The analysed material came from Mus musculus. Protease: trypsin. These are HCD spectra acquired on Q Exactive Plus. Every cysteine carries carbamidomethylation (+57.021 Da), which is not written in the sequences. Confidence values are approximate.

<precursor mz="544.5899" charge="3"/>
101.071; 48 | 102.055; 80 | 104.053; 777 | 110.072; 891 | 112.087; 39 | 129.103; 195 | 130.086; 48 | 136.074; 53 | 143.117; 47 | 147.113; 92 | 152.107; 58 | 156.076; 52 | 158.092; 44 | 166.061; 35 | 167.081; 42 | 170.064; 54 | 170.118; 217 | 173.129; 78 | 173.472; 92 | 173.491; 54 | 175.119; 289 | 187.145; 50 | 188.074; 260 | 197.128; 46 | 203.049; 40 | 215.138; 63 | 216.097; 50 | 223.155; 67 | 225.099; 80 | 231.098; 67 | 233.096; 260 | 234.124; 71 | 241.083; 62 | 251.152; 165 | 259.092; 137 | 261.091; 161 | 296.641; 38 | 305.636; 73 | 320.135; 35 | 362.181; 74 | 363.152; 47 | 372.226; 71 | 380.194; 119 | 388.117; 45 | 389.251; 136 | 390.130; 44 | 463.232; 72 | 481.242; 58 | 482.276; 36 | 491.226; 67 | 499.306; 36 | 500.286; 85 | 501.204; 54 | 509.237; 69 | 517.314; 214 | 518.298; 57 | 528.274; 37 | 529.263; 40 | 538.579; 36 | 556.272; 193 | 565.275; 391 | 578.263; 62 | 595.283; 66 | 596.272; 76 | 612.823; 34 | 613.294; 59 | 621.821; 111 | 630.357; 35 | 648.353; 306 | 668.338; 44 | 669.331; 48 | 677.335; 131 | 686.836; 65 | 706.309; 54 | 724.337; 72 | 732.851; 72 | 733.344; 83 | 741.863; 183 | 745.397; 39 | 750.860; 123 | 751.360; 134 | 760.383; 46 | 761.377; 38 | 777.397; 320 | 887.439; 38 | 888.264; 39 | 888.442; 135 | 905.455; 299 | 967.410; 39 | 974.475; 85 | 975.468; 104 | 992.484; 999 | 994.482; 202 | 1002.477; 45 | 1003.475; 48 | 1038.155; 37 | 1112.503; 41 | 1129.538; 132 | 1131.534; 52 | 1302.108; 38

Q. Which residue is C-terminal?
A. R = arginine.

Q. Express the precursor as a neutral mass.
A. Take the m/z, subtract 1.00728, multiply what remains by 3, and you get 1630.748 Da.

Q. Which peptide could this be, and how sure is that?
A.
1. MEELHSQEMQK(hib)R (0.90)

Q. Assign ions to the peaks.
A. y7 = 992.48, Imm-H = 110.07, Imm-M = 104.05, y8++ = 565.28, y5 = 777.40, y4 = 648.35, y6 = 905.46, y1 = 175.12, a2 = 233.10, y3 = 517.31, y8-H2O++ = 556.27, y11-H2O++ = 741.86, int LH = 251.15, b2 = 261.09, int EE = 259.09, y2 = 389.25, y11++ 13C = 751.36, y8 = 1129.54, y10-H2O++ = 677.34, y11++ = 750.86, y5-H2O++ = 380.19, y9++ = 621.82, y7-NH3 = 975.47, y3-NH3 = 500.29, y7-H2O = 974.48, Imm-E = 102.06, int HS = 225.10, y2-NH3 = 372.23, int EELH = 509.24, int LH-CO = 223.16, int EE-CO = 231.10, int EE-H2O = 241.08, y9-NH3++ = 613.29, int SQ = 216.10, Imm-Q = 101.07, y1-NH3 = 158.09, b3 = 390.13, y8-NH3 = 1112.50, Imm-R-NH3 = 112.09, y6-H2O = 887.44, parent-H2O+++ = 538.58